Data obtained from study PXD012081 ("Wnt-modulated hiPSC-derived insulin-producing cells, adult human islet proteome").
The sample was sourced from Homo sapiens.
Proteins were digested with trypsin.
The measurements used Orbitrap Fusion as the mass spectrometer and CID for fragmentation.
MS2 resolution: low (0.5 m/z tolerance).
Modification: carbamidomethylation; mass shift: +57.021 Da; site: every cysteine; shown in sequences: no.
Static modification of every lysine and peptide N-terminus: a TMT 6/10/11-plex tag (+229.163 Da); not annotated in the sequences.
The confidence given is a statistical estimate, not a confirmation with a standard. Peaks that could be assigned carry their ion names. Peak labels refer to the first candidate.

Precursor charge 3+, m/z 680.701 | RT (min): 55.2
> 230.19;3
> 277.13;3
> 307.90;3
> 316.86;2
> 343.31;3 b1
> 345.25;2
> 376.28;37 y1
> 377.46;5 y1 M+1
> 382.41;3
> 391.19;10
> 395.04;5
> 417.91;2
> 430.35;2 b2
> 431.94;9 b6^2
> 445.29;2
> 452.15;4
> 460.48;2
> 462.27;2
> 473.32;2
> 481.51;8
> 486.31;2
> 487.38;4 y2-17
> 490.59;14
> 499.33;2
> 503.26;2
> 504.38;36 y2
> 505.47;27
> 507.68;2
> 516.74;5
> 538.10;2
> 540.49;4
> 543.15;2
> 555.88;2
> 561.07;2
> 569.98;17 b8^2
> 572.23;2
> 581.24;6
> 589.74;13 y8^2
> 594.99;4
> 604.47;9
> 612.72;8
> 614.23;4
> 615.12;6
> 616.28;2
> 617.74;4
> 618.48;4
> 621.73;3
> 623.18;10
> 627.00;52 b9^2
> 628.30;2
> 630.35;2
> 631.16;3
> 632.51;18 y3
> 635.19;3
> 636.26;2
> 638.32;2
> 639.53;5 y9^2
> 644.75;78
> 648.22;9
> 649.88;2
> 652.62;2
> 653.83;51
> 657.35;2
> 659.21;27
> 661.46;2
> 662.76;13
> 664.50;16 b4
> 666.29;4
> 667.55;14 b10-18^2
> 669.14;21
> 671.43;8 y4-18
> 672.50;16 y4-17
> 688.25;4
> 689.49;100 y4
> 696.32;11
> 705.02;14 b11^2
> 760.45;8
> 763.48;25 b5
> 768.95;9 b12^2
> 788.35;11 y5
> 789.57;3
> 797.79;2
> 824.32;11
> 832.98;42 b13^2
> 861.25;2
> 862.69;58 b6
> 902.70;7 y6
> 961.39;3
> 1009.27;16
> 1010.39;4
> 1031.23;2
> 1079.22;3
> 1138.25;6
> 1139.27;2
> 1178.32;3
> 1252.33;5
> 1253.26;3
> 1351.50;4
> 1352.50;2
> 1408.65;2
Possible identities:
1. ISSM[+15.9949]VVM[+15.9949]ENVGQQK	0.99
Elemental formula: C80[13C]8H152N20[15N]2O28S2; Calculated monoisotopic mass: 2039.0797 Da; Share of listed intensity explained: 51%; Bonds covered: 11 of 13; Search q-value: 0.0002; Order not fixed by the main ion series: S3-M4, M7-E8